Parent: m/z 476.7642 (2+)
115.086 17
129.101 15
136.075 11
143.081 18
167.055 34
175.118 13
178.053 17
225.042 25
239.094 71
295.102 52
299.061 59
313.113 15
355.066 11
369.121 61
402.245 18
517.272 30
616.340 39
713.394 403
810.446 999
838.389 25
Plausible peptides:
1. AAPPVDLNR	almost certain
Elemental formula: C41H69N13O13
Theoretical neutral mass: 951.5138 Da
Precursor error: +0.1 ppm
Backbone bonds with an ion: 6 of 8
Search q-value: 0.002
Protein: Keratin, type I cuticular Ha5 (Krt35, Q497I4)
Residues: 256-264
Species: Mus musculus
Observed mass: 951.514 Da
Annotation:
mz,ion
115.086,a2
143.081,b2
175.118,y1
402.245,y3
517.272,y4
616.340,y5
713.394,y6
810.446,y7

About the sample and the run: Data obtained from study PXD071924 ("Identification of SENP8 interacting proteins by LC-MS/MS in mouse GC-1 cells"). The sample originates from Mus musculus. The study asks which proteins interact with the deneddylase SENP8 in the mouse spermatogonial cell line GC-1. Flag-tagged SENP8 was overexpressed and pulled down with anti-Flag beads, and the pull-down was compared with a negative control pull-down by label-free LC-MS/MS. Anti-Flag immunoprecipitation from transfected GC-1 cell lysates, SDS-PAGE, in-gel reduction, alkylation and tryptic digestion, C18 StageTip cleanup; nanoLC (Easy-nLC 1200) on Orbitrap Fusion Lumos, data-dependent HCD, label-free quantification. Proteins were proteolysed with trypsin. Source instrument: Orbitrap Fusion Lumos. Note that fragments of known charge are reported as if singly charged.